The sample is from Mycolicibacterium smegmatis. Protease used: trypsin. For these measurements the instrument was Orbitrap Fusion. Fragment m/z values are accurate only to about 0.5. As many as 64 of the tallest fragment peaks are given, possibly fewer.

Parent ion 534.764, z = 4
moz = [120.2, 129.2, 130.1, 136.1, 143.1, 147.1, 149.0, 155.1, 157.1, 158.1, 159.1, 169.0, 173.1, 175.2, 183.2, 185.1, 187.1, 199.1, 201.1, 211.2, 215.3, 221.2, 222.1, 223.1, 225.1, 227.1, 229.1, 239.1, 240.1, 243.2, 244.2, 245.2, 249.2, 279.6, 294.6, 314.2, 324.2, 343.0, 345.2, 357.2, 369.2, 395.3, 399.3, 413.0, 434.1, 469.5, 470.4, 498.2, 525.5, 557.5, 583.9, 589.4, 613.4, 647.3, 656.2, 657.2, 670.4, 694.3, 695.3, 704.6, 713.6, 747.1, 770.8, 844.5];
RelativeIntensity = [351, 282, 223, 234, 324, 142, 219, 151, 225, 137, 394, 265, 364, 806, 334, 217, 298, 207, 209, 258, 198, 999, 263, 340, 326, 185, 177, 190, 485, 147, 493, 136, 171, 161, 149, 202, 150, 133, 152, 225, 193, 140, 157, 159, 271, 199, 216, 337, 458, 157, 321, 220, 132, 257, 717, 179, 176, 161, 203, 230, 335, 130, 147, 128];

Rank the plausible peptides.
LSTFFDDGSVELLHERDR
Reliability: 0.99

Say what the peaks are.
immonium F (120.2), y(1)-H2O (157.1), a(2) (173.1), y(1) (175.2), b(2)-H2O (183.2), b(2) (201.1), y(9)++ (583.9), y(11)++ or b(12)++ (656.2), y(5)-NH3 (695.3), y(12)++ (713.6), y(13)++ (770.8), y(14)++ (844.5)

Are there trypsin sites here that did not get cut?
1 missed, following R16.

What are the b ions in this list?
b2.

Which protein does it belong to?
Propionyl-CoA carboxylase beta chain (MSMEG_4329, A0R0B6), residues 22 to 39.

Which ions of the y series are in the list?
y1, y9, y12, y13 and y14.